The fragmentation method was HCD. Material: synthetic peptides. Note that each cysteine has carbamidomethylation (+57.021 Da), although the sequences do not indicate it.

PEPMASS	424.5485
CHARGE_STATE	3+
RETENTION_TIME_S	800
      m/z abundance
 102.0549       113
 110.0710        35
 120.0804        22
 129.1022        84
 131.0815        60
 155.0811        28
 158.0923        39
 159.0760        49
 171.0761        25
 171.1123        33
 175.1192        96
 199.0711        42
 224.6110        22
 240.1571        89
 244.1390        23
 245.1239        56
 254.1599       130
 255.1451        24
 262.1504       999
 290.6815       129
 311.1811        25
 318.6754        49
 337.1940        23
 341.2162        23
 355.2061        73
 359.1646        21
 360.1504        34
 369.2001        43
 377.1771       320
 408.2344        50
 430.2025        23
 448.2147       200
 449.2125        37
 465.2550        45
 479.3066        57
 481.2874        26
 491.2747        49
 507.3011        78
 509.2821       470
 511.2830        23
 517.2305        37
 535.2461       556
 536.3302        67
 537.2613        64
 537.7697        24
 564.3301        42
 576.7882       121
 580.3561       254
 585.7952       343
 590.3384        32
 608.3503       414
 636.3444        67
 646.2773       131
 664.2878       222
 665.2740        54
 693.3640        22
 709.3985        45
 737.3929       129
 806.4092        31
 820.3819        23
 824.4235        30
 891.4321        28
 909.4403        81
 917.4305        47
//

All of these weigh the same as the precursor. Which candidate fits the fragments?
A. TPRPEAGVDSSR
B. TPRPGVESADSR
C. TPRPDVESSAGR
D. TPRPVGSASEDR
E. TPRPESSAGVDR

B: TPRPGVESADSR. Number of matched b and y ions: 7 for A, 17 for B, 6 for C, 8 for D and 6 for E.

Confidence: firm
Peak annotations: 262.1504 [y2+]; 535.2461 [y5+]; 509.2821 [b5+]; 608.3503 [b6+]; 585.7952 [y11++]; 377.1771 [y3+]; 580.3561 [a6+]; 664.2878 [y6+]; 448.2147 [y4+]; 646.2773 [y6-H2O+]; 254.1599 [internal-PR]; 737.3929 [b7+]; 576.7882 [y11-H2O++]; 102.0549 [Imm-E]; 175.1192 [y1+]; 507.3011 [internal-PRPGV]; 355.2061 [b3+]; 636.3444 [internal-PRPGVE]; 131.0815 [internal-SA-CO]; 245.1239 [y2-NH3+]; 408.2344 [internal-PRPG]; 491.2747 [b5-H2O+]; 159.0760 [internal-SA]; 917.4305 [y9+]; 709.3985 [a7+]; 369.2001 [b7++]; 158.0923 [y1-NH3+]; 517.2305 [y5-H2O+]; 360.1504 [y3-NH3+]; 171.1123 [a2+]; 590.3384 [b6-H2O+]; 806.4092 [b8-H2O+]; 824.4235 [b8+]; 155.0811 [internal-PG]; 481.2874 [a5+]; 311.1811 [internal-RPG]; 255.1451 [b5++]; 337.1940 [b3-H2O+]; 430.2025 [y4-H2O+]; 820.3819 [y8+]; 244.1390 [y2-H2O+]; 224.6110 [y4++]; 359.1646 [y3-H2O+]